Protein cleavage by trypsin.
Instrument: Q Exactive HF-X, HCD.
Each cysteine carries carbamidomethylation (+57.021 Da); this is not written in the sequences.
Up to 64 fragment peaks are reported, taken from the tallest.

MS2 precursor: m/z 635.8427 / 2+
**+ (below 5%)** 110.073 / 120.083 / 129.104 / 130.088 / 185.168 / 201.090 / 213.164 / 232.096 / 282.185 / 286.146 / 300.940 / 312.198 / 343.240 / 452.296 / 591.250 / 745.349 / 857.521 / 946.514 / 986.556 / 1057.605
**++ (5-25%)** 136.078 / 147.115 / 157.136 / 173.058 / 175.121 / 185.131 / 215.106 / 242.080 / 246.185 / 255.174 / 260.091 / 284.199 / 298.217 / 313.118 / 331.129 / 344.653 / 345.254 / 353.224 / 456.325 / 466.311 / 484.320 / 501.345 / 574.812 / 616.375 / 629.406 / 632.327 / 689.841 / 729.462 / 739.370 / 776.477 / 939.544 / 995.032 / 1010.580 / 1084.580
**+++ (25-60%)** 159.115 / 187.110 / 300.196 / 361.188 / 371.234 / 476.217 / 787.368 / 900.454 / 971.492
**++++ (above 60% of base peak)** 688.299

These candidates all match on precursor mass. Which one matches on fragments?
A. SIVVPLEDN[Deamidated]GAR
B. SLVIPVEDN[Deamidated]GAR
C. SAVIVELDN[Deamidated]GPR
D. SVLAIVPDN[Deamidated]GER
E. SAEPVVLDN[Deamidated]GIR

Answer: D
The number of matched b and y ions is 3 for A, 3 for B, 3 for C, 13 for D and 1 for E.

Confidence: very strong
Identified fragments: y1 (175.121), y3 (361.188), y4 (476.217), y5 (591.250), y6 (688.299), y6 2+ (344.653), y7 (787.368), y8 (900.454), y9 (971.492), y10 (1084.580), b2 (187.110), b3 (300.196), b4 (371.234), b5 (484.320), b3-H2O (282.185), b4-H2O (353.224), b5-H2O (466.311), a2 (159.115), a4 (343.240), a5 (456.325), internal LA-CO (157.136), internal N[Deamidated]G (173.058), internal LA (185.131), internal VL-CO (185.168), internal VL (213.164), internal VLA (284.199), internal LAI (298.217)